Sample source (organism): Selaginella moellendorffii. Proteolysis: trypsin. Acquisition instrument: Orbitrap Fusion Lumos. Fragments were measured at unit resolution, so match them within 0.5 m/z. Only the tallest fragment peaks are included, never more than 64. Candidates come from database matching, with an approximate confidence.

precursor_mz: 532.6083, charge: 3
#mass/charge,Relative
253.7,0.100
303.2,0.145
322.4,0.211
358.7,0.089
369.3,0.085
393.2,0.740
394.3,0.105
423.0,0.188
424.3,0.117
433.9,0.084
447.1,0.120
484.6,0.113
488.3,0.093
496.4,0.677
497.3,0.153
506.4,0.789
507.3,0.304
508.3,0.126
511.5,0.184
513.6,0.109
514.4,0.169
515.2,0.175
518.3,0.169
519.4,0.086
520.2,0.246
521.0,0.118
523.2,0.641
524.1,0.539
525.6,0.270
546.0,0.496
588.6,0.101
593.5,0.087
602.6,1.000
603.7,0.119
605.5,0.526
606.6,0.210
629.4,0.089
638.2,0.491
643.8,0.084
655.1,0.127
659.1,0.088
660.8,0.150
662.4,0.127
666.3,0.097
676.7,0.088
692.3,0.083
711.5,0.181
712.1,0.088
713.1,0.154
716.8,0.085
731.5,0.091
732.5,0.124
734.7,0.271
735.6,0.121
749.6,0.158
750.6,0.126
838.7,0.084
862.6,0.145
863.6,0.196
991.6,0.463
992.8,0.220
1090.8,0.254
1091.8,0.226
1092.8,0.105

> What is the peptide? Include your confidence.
{"KFDGDVSLEVIAM(+15.99)R": "99%"}

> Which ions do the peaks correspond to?
322.4 y2+, 393.2 y3+, 506.4 y4+, 605.5 y5+, 424.3 y7++, 662.4 b6+, 749.6 b7+, 862.6 b8+, 991.6 b9+, 496.4 b9++, 1090.8 b10+, 546.0 b10++, 602.6 b11++, 638.2 b12++, 711.5 b13++, 734.7 y6+ or y13++, 394.3 y3+ isotope, 507.3 y4+ isotope, 606.6 y5+ isotope, 992.8 b9+ isotope